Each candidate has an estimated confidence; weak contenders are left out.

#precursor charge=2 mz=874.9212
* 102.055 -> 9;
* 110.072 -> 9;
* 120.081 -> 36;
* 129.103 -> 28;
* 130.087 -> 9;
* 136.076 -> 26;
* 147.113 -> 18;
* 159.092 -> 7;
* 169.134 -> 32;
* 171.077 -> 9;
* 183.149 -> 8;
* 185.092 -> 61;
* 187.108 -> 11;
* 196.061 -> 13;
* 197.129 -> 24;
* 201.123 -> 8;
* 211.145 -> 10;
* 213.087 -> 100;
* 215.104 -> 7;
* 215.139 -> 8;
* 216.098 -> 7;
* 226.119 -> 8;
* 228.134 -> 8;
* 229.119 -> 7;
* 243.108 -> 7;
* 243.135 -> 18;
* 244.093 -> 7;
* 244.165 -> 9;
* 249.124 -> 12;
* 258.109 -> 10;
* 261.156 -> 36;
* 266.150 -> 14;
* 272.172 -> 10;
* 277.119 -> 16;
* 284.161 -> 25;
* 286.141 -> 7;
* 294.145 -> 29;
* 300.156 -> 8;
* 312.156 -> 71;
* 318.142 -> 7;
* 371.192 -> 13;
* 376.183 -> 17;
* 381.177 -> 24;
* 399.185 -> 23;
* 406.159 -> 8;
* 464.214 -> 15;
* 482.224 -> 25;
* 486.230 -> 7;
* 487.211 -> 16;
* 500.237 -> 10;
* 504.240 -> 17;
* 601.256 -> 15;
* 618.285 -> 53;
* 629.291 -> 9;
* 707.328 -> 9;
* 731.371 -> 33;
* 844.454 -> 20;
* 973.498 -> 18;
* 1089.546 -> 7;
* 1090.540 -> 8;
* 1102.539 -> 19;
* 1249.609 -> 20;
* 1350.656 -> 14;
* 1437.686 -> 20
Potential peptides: {"DPVSTFEELLNQDNK": "99%"}
Molecular formula: C75H117N19O29
Calculated mass: 1747.8265 Da
Error: +0.8 ppm
Matched intensity: 82%
Bond coverage: 13 of 14
Protein: Glutamate--cysteine ligase (GSH1, P32477)
Protein positions: 417-431
Observed mass: 1747.828 Da
Matched peaks:
147.11  y1
261.16  y2
376.18  y3
504.24  y4
618.29  y5
731.37  y6
844.45  y7
973.50  y8
1102.54  y9
1249.61  y10
1350.66  y11
1437.69  y12
213.09  b2
312.16  b3
399.19  b4
500.24  b5
129.10  y1-18
130.09  y1-17
486.23  y4-18
487.21  y4-17
601.26  y5-17
294.15  b3-18
381.18  b4-18
482.22  b5-18
629.29  b6-18
185.09  a2
284.16  a3
371.19  a4
169.13  internal PV-28
187.11  internal VS
197.13  internal PV
215.14  internal EL-28
216.10  internal QD-28
228.13  internal LN
243.11  internal NQ
243.14  internal EL
244.09  internal QD
249.12  internal TF
277.12  internal FE
406.16  internal FEE
102.06  Imm-E
120.08  Imm-F

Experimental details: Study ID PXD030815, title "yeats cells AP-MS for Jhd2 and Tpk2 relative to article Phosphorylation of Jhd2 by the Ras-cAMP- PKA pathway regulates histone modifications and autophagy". Sample organism: Saccharomyces cerevisiae. Sample details: material: affinity-purified protein complexes from cell lysate; medium: YPD rich medium; time: grown to OD600 1.0; extract: anti-FLAG or IgG bead affinity purification, on-bead trypsin digest. Proteolytic enzyme: trypsin. Fragment spectra were generated by HCD and measured on Q Exactive HF.